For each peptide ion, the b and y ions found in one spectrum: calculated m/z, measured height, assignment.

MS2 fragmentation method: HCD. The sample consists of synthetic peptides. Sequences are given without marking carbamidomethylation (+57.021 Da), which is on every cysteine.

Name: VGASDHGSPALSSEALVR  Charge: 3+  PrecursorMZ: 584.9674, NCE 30
157.097 : 5.0 [b_2]
175.119 : 16.0 [y_1]
228.134 : 1.0 [b_3]
274.187 : 8.0 [y_2]
387.271 : 15.0 [y_3]
404.683 : 5.0 [b_9++]
440.201 : 10.0 [b_10++]
458.309 : 51.0 [y_4]
496.743 : 6.0 [b_11++]
521.798 : 4.0 [y_10++]
540.259 : 6.0 [b_12++]
567.252 : 5.0 [b_6]
587.351 : 37.0 [y_5]
624.274 : 4.0 [b_7]
662.354 : 2.0 [y_13++]
674.383 : 59.0 [y_6]
711.306 : 27.0 [b_8]
761.415 : 100.0 [y_7]
763.384 : 4.0 [y_15++]
798.902 : 10.0 [y_16++]
808.358 : 2.0 [b_9]
827.413 : 24.0 [y_17++]
874.499 : 17.0 [y_8]
879.396 : 90.0 [b_10]
945.536 : 5.0 [y_9]
992.480 : 19.0 [b_11]
1042.589 : 6.0 [y_10]
1079.512 : 2.0 [b_12]
1186.643 : 2.0 [y_12]

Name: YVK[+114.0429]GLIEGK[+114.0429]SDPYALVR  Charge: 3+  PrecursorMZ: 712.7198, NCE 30
175.119 : 10.0 [y_1]
263.139 : 10.0 [b_2]
274.187 : 5.0 [y_2]
359.716 : 13.0 [y_6++]
387.271 : 7.0 [y_3]
458.309 : 11.0 [y_4]
505.277 : 16.0 [b_3]
562.298 : 3.0 [b_4]
581.814 : 6.0 [y_9++]
608.838 : 2.0 [b_9++]
610.325 : 8.0 [y_10++]
621.372 : 7.0 [y_5]
652.354 : 3.0 [b_10++]
674.846 : 4.0 [y_11++]
675.382 : 11.0 [b_5]
709.867 : 3.0 [b_11++]
718.425 : 100.0 [y_6]
731.388 : 5.0 [y_12++]
787.930 : 3.0 [y_13++]
788.466 : 10.0 [b_6]
816.441 : 10.0 [y_14++]
833.452 : 21.0 [y_7]
917.509 : 8.0 [b_7]
920.484 : 47.0 [y_8]
937.510 : 25.0 [y_15++]
974.531 : 4.0 [b_8]
987.044 : 2.0 [y_16++]
1162.621 : 4.0 [y_9]
1219.643 : 10.0 [y_10]
1348.686 : 6.0 [y_11]
1418.727 : 2.0 [b_11]
1461.770 : 2.0 [y_12]

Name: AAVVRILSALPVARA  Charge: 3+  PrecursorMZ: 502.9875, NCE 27
143.081 : 4.0 [b_2]
242.150 : 2.0 [b_3]
257.161 : 42.0 [y_5++]
313.703 : 3.0 [y_6++]
317.193 : 4.0 [y_3]
405.763 : 4.0 [b_8++]
416.262 : 6.0 [y_4]
441.282 : 5.0 [b_9++]
497.319 : 2.0 [b_5]
513.314 : 100.0 [y_5]
583.872 : 2.0 [y_11++]
610.404 : 3.0 [b_6]
626.398 : 4.0 [y_6]
633.406 : 10.0 [y_12++]
682.940 : 19.0 [y_13++]
697.436 : 2.0 [y_7]
718.459 : 3.0 [y_14++]
723.488 : 2.0 [b_7]
784.468 : 4.0 [y_8]
810.520 : 5.0 [b_8]
881.557 : 42.0 [b_9]
994.641 : 15.0 [b_10]

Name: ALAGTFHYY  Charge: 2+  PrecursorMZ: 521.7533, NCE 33
182.081 : 35.0 [y_1]
185.128 : 91.0 [b_2]
256.166 : 4.0 [b_3]
345.145 : 9.0 [y_2]
482.203 : 57.0 [y_3]
629.272 : 13.0 [y_4]
730.320 : 9.0 [y_5]
787.341 : 36.0 [y_6]
858.378 : 100.0 [y_7]
861.425 : 5.0 [b_8]
971.462 : 4.0 [y_8]

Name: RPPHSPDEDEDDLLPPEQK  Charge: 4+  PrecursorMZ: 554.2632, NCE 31
147.113 : 3.0 [y_1]
254.161 : 4.0 [b_2]
275.171 : 2.0 [y_2]
299.663 : 24.0 [y_5++]
458.717 : 3.0 [b_8++]
488.273 : 6.0 [b_4]
501.267 : 16.0 [y_4]
516.231 : 10.0 [b_9++]
575.305 : 7.0 [b_5]
580.752 : 8.0 [b_10++]
598.320 : 82.0 [y_5]
638.265 : 11.0 [b_11++]
695.779 : 100.0 [b_12++]
711.404 : 5.0 [y_6]
752.321 : 13.0 [b_13++]
787.385 : 3.0 [b_7]
916.427 : 2.0 [b_8]
1390.551 : 4.0 [b_12]

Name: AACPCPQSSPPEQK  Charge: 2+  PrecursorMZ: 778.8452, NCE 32
143.081 : 6.0 [b_2]
147.113 : 4.0 [y_1]
275.171 : 7.0 [y_2]
303.112 : 41.0 [b_3]
404.214 : 1.0 [y_3]
499.251 : 17.0 [y_9++]
501.267 : 10.0 [y_4]
560.196 : 7.0 [b_5]
579.266 : 12.0 [y_10++]
598.320 : 88.0 [y_5]
627.793 : 34.0 [y_11++]
685.352 : 16.0 [y_6]
707.808 : 24.0 [y_12++]
772.384 : 17.0 [y_7]
785.307 : 2.0 [b_7]
872.339 : 1.0 [b_8]
900.442 : 2.0 [y_8]
959.371 : 3.0 [b_9]
997.495 : 100.0 [y_9]
1157.526 : 10.0 [y_10]
1254.578 : 62.0 [y_11]
1414.609 : 1.0 [y_12]

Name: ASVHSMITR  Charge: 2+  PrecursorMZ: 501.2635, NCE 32
159.076 : 7.0 [b_2]
175.119 : 13.0 [y_1]
276.167 : 5.0 [y_2]
363.684 : 30.0 [b_7++]
372.695 : 97.0 [y_6++]
389.251 : 5.0 [y_3]
395.204 : 10.0 [b_4]
422.229 : 17.0 [y_7++]
465.745 : 15.0 [y_8++]
482.236 : 4.0 [b_5]
520.291 : 20.0 [y_4]
607.323 : 100.0 [y_5]
613.276 : 2.0 [b_6]
726.360 : 6.0 [b_7]
744.382 : 54.0 [y_6]
843.451 : 8.0 [y_7]

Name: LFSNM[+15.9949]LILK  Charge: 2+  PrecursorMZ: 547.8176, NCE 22
147.113 : 9.0 [y_1]
260.197 : 13.0 [y_2]
261.160 : 54.0 [b_2]
348.192 : 4.0 [b_3]
373.281 : 3.0 [y_3]
417.741 : 6.0 [y_7++]
486.365 : 3.0 [y_4]
491.276 : 25.0 [y_8++]
633.400 : 2.0 [y_5]
722.354 : 2.0 [b_6]
747.443 : 7.0 [y_6]
834.475 : 100.0 [y_7]
948.522 : 3.0 [b_8]
981.544 : 11.0 [y_8]

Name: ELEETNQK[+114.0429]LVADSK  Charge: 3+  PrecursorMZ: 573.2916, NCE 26
147.113 : 4.0 [y_1]
234.145 : 48.0 [y_2]
243.134 : 13.0 [b_2]
260.142 : 6.0 [y_5++]
316.684 : 3.0 [y_6++]
349.172 : 16.0 [y_3]
372.177 : 2.0 [b_3]
420.209 : 61.0 [y_4]
437.753 : 26.0 [y_7++]
501.783 : 9.0 [y_8++]
519.277 : 88.0 [y_5]
558.804 : 22.0 [y_9++]
609.328 : 44.0 [y_10++]
632.361 : 100.0 [y_6]
673.849 : 32.0 [y_11++]
738.370 : 57.0 [y_12++]
794.912 : 3.0 [y_13++]
844.368 : 7.0 [b_7]
874.499 : 9.0 [y_7]
1002.558 : 3.0 [y_8]
1116.601 : 3.0 [y_9]